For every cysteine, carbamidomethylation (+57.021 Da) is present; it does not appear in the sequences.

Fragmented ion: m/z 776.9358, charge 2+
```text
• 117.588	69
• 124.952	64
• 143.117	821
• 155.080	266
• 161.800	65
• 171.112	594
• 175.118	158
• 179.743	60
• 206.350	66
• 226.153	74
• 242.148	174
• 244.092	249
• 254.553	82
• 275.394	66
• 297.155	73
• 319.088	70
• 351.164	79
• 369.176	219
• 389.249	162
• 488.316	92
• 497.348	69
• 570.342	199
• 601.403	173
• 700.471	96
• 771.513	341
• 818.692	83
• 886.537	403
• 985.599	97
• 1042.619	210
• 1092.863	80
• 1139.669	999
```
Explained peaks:
y1+	175.118
y3+	389.249
y4+	488.316
y5+	601.403
y6+	700.471
y7+	771.513
y8+	886.537
y9+	985.599
y10+	1042.619
y11+	1139.669
y11++	570.342
b2+	171.112
b3+	242.148
a2+	143.117
internal PG	155.080
internal AGD	244.092
internal DPGV	369.176
Match: AVAGDPGVDAVLVTIR
Chance of being right: 99%
Modifications: none
Elemental formula: C68H117N19O22
Share of listed intensity explained: 84%
Bonds covered: 12 of 15
Taxon: Nitrospira moscoviensis
Residues the ladder does not order: A1-V2, G4-D5, T14-I15

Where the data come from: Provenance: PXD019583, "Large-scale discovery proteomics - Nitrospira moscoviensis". Sampled organism(s): Nitrospira moscoviensis. Deep discovery proteomics of the nitrite-oxidizing bacterium Nitrospira moscoviensis grown on nitrite in a membrane bioreactor, to confirm expression of a genome-scale metabolic model. A soluble/whole-cell protein digest was split into 8 high pH reversed-phase fractions, and a membrane protein fraction was digested with five protease schemes; each was injected in duplicate. Recorded for this sample: run type: fraction series; strain: M-1; genome: NZ_CP011801.1; material: cells; medium: NOB mineral salts medium with nitrite; setting: membrane bioreactor, steady state; extract: soluble protein fraction, high pH reversed-phase fractionated; fraction: high pH fraction 5. Protein digestion was performed with trypsin. The mass spectrometer used for acquisition was Q Exactive.